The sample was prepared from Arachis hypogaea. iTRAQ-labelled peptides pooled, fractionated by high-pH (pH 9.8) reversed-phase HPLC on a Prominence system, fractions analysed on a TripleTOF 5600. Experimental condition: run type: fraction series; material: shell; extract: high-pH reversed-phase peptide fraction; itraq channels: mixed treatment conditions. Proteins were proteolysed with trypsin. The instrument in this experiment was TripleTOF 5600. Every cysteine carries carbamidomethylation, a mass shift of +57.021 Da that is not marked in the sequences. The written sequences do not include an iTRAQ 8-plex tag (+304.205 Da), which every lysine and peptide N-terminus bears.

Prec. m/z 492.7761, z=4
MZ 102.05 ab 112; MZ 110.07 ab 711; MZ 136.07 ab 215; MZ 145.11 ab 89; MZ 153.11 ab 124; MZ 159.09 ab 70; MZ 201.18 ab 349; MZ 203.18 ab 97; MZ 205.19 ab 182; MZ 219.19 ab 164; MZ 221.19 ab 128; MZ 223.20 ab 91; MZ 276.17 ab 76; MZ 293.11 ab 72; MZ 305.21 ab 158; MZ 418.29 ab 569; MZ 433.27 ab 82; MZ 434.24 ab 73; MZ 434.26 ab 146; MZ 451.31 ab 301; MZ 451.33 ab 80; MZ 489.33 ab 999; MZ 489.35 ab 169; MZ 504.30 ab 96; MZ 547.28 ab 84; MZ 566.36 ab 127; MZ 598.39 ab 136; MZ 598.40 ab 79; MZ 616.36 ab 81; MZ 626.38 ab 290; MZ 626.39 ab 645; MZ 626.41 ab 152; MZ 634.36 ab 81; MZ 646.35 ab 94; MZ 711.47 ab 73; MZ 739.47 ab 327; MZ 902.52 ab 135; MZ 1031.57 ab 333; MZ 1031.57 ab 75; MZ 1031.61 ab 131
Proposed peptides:
* LAHLYEIEEDK: firm, 99%
Calculated mass: 1967.0825 Da
Explained intensity: 53%
Bonds covered: 7 of 10
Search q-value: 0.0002
Annotation:
MZ 102.05 ab 112 id unknown; MZ 110.07 ab 711 id imm. H; MZ 136.07 ab 215 id imm. Y; MZ 145.11 ab 89 id unknown; MZ 153.11 ab 124 id unknown; MZ 159.09 ab 70 id unknown; MZ 201.18 ab 349 id unknown; MZ 203.18 ab 97 id unknown; MZ 205.19 ab 182 id unknown; MZ 219.19 ab 164 id unknown; MZ 221.19 ab 128 id unknown; MZ 223.20 ab 91 id unknown; MZ 276.17 ab 76 id unknown; MZ 293.11 ab 72 id unknown; MZ 305.21 ab 158 id cleaved tag; MZ 418.29 ab 569 id b1; MZ 433.27 ab 82 id unknown; MZ 434.24 ab 73 id unknown; MZ 434.26 ab 146 id unknown; MZ 451.31 ab 301 id y1; MZ 451.33 ab 80 id unknown; MZ 489.33 ab 999 id b2; MZ 489.35 ab 169 id unknown; MZ 504.30 ab 96 id unknown; MZ 547.28 ab 84 id unknown; MZ 566.36 ab 127 id unknown; MZ 598.39 ab 136 id a3; MZ 598.40 ab 79 id unknown; MZ 616.36 ab 81 id unknown; MZ 626.38 ab 290 id unknown; MZ 626.39 ab 645 id b3; MZ 626.41 ab 152 id unknown; MZ 634.36 ab 81 id unknown; MZ 646.35 ab 94 id unknown; MZ 711.47 ab 73 id unknown; MZ 739.47 ab 327 id b4; MZ 902.52 ab 135 id b5; MZ 1031.57 ab 333 id unknown; MZ 1031.57 ab 75 id b6; MZ 1031.61 ab 131 id unknown